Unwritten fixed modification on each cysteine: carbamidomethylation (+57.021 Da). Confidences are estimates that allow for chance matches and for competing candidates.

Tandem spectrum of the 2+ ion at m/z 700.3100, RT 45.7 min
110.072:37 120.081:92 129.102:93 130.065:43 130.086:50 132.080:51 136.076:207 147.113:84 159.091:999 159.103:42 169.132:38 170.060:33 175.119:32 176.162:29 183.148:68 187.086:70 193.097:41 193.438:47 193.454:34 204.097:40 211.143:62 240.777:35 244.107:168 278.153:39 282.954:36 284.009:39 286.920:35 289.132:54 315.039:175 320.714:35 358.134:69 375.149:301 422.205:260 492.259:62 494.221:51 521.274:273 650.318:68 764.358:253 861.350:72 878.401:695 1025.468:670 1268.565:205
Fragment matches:
147.113 y1 +K
278.153 y2 +M
422.205 y4 +GS
521.274 y5 +V
650.318 y6 +E
764.358 y7 +N
878.401 y8 +N
1025.468 y9 +F
1268.565 y11 +GW
375.149 b3 +MGW
129.102 y1-H2O
130.086 y1-NH3
244.107 int GW
358.134 int NNE
120.081 imm. F
159.091 imm. W
Assignment: MGWFNNEVGSMK
Probability: 99%
Intensity explained: 75% | From protein: Beta-crystallin A3 (CRYBA1, P05813) | Protein positions: 151-162 | Species: Homo sapiens

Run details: The sample material stems from Homo sapiens. Dissociation method: HCD.